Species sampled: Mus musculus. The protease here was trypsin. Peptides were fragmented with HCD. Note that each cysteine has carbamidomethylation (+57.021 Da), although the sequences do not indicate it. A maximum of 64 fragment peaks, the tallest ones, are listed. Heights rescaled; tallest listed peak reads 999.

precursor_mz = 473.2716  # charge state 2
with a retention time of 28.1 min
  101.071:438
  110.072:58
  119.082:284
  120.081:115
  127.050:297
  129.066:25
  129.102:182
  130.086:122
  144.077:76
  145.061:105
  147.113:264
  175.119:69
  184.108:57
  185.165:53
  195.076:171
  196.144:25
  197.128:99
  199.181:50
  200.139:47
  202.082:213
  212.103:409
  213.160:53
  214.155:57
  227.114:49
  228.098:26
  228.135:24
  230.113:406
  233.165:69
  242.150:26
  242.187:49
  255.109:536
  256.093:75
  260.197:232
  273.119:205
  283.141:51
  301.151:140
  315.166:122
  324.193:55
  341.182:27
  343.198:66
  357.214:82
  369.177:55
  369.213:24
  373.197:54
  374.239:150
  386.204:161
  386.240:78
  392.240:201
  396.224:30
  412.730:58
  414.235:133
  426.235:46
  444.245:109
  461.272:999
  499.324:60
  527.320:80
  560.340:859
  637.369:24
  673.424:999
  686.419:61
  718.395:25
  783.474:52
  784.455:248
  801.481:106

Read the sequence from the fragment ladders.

In neutral form, the 2+ precursor at m/z 473.2716 has a mass of 944.529 Da.

y ladder, read from the C-terminal end, beginning with water plus a proton (19.018):
y1 147.113: +128.095 = K
y2 260.197: +113.084 = L/I
y3 374.239: +114.042 = N
y4 461.272: +87.033 = S
y5 560.340: +99.068 = V
y6 673.424: +113.084 = L/I
y7 801.481: +128.057 = Q
Difference between MH+ and the last y ion: 144.05 = a gap consistent with G + S

The b series is read from the N-terminus and starts from a proton (1.007):
b? 145.061: +144.054 = a gap consistent with G + S
b? 273.119: +128.058 = Q
b? 386.204: +113.085 = L/I

Putting the steps together: [gap 144.054]QLVSNLK. This is not a full sequence. Mass does not tell L from I, so L stands for either.

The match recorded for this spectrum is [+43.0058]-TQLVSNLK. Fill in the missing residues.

144.054: [+43.0058]-T, 144.053 by calculation
Calculated mass 944.529 Da; observed 944.529 Da.

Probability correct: 0.90
Fragment assignments: y1+ 147.113 | y2+ 260.197 | y3+ 374.239 | y4+ 461.272 | y5+ 560.340 | y6+ 673.424 | y7+ 801.481 | b1+ 145.061 | b2+ 273.119 | b3+ 386.204 | y1-H2O+ 129.102 | y1-NH3+ 130.086 | y2-H2O+ 242.187 | y3-NH3+ 357.214 | y4-NH3+ 444.245 | y7-H2O+ 783.474 | y7-NH3+ 784.455 | y7-H2O++ 392.240 | b2-H2O+ 255.109 | b2-NH3+ 256.093 | b3-NH3+ 369.177 | int LV-CO 185.165 | int NL-CO 200.139 | int SN 202.082 | int LV 213.160 | int QL-CO 214.155 | int NL 228.135 | int QL 242.150 | int VSN-H2O 283.141 | int VSN 301.151 | int SNL 315.166 | int LVSN 414.235 | immonium Q 101.071